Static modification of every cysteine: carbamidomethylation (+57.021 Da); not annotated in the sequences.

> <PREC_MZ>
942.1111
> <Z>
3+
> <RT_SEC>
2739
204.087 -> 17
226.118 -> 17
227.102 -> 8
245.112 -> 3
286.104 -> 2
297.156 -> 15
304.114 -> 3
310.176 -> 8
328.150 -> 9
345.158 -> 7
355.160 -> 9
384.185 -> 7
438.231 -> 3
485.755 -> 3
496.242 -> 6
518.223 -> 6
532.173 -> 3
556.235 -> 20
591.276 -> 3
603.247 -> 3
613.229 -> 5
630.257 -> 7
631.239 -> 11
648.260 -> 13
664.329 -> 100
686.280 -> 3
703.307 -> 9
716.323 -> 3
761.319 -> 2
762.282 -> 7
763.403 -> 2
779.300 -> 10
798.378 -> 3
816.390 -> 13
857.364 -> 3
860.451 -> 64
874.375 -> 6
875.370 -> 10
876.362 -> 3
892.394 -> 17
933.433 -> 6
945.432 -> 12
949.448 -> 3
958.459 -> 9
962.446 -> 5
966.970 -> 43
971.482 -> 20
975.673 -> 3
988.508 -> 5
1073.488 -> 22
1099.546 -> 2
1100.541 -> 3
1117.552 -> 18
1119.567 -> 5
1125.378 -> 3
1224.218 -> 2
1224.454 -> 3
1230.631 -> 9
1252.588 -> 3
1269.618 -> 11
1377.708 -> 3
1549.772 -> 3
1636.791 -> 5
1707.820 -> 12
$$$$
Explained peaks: 310.176 = y2 +YK; 438.231 = y3 +Q; 664.329 = y5 +PE; 763.403 = y6 +V; 860.451 = y7 +P; 988.508 = y8 +Q; 1117.552 = y9 +E; 1230.631 = y10 +I; 1377.708 = y11 +F; 1549.772 = y13 +GD; 1636.791 = y14 +S; 1707.820 = y15 +A; 966.970 = y17(2+) +PQ; 304.114 = b3 +SSE; 648.260 = b6 +MNV; 779.300 = b7 +M; 892.394 = b8 +I; 971.482 = y8-NH3; 485.755 = y8-H2O(2+); 1099.546 = y9-H2O; 1100.541 = y9-NH3; 958.459 = y17-NH3(2+); 1252.588 = y22-NH3(2+); 286.104 = b3-H2O; 532.173 = b5-NH3; 630.257 = b6-H2O; 631.239 = b6-NH3; 762.282 = b7-NH3; 874.375 = b8-H2O; 875.370 = b8-NH3; 226.118 = int PQ; 227.102 = int PE; 297.156 = int PQA; 345.158 = int MNV; 355.160 = int EQP; 384.185 = int PQAS; 518.223 = int PEQY; 556.235 = int PQASGD
Possible identities:
  SSEMNVMIPQASGDFIEQPVPEQYK: confident, 99%
Mods: none
Molecular formula: C123H190N30O42S2
Monoisotopic mass: 2823.3095 Da
Error: +0.7 ppm
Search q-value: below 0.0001
Source protein: Adenylyl cyclase-associated protein (NEZAVI_LOCUS9185, A0A9P0HDI7)
Species: Nezara viridula

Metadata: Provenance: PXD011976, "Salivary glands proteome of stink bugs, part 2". The sample was sourced from Nezara viridula. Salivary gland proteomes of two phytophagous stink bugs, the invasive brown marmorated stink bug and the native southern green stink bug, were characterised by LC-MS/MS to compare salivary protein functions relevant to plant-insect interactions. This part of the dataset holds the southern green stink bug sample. Conditions of this sample: material: salivary glands; sex and stage: mature female; extract: soluble protein extract, trypsin digest. Digestion enzyme: trypsin. The mass spectrometer was Q Exactive Plus.